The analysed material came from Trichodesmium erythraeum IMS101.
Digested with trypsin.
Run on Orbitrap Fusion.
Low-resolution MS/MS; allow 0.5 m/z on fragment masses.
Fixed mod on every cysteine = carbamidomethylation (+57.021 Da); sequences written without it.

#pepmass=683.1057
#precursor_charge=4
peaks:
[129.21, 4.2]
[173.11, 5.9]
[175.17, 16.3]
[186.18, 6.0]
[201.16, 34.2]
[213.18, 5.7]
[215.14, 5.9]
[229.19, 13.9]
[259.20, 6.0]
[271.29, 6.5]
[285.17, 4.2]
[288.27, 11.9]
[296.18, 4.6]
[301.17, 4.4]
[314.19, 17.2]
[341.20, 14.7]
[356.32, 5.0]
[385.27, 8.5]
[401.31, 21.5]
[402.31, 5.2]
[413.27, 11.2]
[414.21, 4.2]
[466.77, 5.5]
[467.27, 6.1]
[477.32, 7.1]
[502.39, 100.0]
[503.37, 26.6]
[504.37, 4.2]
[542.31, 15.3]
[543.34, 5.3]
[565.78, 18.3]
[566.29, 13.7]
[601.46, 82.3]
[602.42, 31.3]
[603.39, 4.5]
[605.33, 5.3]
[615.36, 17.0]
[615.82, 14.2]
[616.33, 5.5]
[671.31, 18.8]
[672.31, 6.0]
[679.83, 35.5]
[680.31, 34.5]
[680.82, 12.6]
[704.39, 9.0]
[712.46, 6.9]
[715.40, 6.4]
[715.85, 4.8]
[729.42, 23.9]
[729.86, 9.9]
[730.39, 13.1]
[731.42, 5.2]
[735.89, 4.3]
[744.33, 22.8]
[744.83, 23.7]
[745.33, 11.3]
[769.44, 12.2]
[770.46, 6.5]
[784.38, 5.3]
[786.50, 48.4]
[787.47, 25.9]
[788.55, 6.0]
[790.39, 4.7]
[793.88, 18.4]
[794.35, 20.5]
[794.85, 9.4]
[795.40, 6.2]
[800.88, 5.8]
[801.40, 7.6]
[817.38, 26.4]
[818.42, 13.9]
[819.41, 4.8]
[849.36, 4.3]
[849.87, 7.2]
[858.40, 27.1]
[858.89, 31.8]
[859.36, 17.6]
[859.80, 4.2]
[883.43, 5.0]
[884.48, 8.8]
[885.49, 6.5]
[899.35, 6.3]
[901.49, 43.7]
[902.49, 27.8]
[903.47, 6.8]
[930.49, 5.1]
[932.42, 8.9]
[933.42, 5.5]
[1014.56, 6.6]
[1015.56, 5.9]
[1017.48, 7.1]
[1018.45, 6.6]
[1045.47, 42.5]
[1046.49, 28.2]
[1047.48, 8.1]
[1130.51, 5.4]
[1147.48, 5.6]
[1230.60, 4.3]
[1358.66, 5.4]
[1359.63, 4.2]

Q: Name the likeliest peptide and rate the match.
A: DLPDKPEHIPTDVEELDGQVTLLR [99%]

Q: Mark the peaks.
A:
- y1, 175.17
- a2, 201.16
- b2, 229.19
- y2-NH3, 271.29
- b5^2+, 285.17
- y2, 288.27
- y3, 401.31
- y3 isotope, 402.31
- a4, 413.27
- b8^2+, 466.77
- y4, 502.39
- y4 isotope, 503.37
- y5, 601.46
- y5 isotope, 602.42
- b12-NH3^2+ or b12-H2O^2+, 671.31
- b12^2+, 679.83
- y6-NH3, 712.46
- b13^2+, 729.86
- y13^2+, 744.33
- y7-NH3, 769.44
- y7-NH3 isotope, 770.46
- y7, 786.50
- y7 isotope, 787.47
- b14^2+, 793.88
- b15^2+, 858.89
- y8-NH3, 884.48
- y8, 901.49
- y8 isotope, 902.49
- b8, 932.42
- b8 isotope, 933.42
- y9, 1014.56
- b9, 1045.47
- b9 isotope, 1046.49
- b12, 1358.66
- b12 isotope, 1359.63

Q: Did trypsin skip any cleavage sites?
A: No, none.

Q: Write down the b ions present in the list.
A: b2, b5, b8, b9, b12, b13, b14 and b15.

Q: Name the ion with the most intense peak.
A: Assignment for m/z 502.39: y4, i.e. the last 4 residues (TLLR), charge 1+.

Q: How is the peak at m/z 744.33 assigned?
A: At m/z 744.33: y13^2+, corresponding to the last 13 residues (DVEELDGQVTLLR), charge 2+.